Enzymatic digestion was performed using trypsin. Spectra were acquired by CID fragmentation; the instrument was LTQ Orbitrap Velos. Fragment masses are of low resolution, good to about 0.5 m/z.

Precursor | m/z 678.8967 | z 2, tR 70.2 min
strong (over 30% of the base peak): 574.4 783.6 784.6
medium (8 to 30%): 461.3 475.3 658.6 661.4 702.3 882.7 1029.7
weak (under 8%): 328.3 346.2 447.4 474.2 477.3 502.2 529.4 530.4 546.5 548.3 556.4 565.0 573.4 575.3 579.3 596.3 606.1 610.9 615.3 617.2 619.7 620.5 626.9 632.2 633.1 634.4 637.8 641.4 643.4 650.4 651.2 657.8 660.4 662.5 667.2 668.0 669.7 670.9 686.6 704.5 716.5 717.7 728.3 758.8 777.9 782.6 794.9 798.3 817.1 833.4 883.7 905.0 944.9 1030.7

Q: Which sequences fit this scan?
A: IDVFVPIVEAVR, probability 99%

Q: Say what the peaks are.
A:
573.4: y5+
783.6: y7+
882.7: y8+
1029.7: y9+
565.0: y10++
475.3: b4+
574.4: b5+
883.7: b8+
447.4: a4+
546.5: a5+
643.4: a6+
575.3: b5+ M+1
1030.7: y9+ M+1

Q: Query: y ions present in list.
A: y5, y7, y8, y9 and y10.

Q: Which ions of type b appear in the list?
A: b4, b5 and b8.